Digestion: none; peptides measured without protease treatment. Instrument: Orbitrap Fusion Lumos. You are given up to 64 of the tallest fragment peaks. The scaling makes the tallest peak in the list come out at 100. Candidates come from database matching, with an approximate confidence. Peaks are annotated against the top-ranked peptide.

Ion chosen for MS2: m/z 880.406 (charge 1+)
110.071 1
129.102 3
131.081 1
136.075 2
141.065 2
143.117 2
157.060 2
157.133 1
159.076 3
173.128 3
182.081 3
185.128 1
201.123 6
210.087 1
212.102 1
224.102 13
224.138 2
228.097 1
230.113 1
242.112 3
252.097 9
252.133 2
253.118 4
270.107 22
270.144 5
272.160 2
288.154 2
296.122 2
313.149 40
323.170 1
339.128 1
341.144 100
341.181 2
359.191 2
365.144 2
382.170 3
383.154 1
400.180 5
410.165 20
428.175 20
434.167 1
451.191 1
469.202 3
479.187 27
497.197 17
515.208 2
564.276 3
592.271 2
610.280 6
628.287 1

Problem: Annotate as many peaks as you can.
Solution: 182.081: y1 | 253.118: y2 | 270.107: b3 | 341.144: b4 | 428.175: b5 | 515.208: b6 | 628.287: b7 | 410.165: b5-H2O | 497.197: b6-H2O | 610.280: b7-H2O | 242.112: a3 | 313.149: a4 | 400.180: a5 | 131.081: int. SA-CO | 141.065: int. SA-H2O | 157.133: int. LA-CO | 159.076: int. SA | 173.128: int. SL-CO | 185.128: int. LA | 201.123: int. SL | 212.102: int. SAA-H2O | 230.113: int. SAA | 270.144: int. SSL-H2O | 272.160: int. SLA | 288.154: int. SSL | 359.191: int. ASSL | 136.075: Imm-Y

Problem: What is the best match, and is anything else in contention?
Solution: [Gln->pyro-Glu]-QSAASSLAY
Chance of being right: 99%

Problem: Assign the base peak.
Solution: The ion b4 accounts for m/z 341.144: the first 4 residues (QSAA), charge 1+.

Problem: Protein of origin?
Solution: RNA-binding protein 14 (RBM14, Q96PK6, Homo sapiens), residues 387 to 395.